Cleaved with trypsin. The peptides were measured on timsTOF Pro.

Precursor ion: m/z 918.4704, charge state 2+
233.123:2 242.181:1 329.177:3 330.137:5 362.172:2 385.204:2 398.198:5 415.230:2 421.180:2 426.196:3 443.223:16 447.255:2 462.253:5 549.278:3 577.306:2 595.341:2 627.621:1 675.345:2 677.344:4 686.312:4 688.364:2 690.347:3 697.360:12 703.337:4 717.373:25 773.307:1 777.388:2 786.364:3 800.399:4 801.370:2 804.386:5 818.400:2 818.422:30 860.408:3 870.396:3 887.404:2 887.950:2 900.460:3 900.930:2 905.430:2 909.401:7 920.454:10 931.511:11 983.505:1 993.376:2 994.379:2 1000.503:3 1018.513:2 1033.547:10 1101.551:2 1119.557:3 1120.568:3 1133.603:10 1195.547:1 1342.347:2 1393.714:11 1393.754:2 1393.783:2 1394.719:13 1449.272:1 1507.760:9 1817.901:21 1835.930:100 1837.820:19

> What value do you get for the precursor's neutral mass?
Neutral mass = 2 × (m/z − 1.00728) = 1834.926 Da.

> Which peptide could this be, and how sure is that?
LSGANPYTTITPASIDSK 99%

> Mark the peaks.
462.253: y(4) | 549.278: y(5) | 717.373: y(7) | 818.422: y(8) | 931.511: y(9) | 1133.603: y(11) | 1393.714: y(13) | 697.360: y(13)++ | 1507.760: y(14) | 329.177: b(4) | 443.223: b(5) | 703.337: b(7) | 804.386: b(8) | 905.430: b(9) | 1018.513: b(10) | 1119.557: b(11) | 426.196: b(5)-NH3 | 686.312: b(7)-NH3 | 1000.503: b(10)-H2O | 1101.551: b(11)-H2O | 415.230: a(5) | 675.345: a(7) | 1835.930: precursor | 330.137: int(SGAN) | 362.172: int(PYT) | 677.344: int(PYTTIT) | 1120.568: b(11) isotope | 1394.719: y(13) isotope

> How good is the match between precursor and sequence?
The computed m/z is 918.4729; the error is therefore -2.7 ppm.

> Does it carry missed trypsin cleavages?
No site was missed.